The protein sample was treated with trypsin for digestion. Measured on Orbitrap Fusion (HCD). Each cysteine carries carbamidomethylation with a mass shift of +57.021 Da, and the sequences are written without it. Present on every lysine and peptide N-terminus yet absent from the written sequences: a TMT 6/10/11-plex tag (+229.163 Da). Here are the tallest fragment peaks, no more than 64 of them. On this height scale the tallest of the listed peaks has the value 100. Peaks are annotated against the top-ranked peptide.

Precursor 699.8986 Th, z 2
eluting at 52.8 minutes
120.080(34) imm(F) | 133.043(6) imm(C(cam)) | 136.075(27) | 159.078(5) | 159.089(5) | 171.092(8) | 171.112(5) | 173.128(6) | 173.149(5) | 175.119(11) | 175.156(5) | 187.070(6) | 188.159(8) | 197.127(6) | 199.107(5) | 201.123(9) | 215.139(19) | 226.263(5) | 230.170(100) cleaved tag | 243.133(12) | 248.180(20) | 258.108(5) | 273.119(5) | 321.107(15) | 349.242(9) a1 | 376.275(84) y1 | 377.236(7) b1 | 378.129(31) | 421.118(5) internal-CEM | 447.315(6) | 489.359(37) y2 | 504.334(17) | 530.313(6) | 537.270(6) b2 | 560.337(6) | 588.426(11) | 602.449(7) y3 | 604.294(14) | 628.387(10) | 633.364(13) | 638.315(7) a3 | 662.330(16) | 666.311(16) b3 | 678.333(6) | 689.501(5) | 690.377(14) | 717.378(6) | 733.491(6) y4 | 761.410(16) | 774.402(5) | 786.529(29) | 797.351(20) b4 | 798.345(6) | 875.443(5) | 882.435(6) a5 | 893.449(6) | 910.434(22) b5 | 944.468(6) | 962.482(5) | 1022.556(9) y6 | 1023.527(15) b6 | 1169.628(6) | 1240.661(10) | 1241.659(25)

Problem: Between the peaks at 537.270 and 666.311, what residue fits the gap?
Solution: A gap of 129.041 fits glutamate (E), residue mass 129.043.

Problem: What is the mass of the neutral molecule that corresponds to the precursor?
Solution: Mass (neutral) 1397.783 Da, computed as (m/z − 1.00728) × 2.

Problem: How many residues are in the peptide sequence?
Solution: The peptide is 7 residues long.

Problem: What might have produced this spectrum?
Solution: FCEMLIK, probability 0.99

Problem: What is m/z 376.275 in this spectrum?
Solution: m/z 376.275 is due to y1, that is, the last residue (K), charge 1+.

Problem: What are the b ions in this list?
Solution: b1, b2, b3, b4, b5 and b6.

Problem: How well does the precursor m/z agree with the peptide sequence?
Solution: A theoretical m/z of 699.8981 puts the error at +0.7 ppm.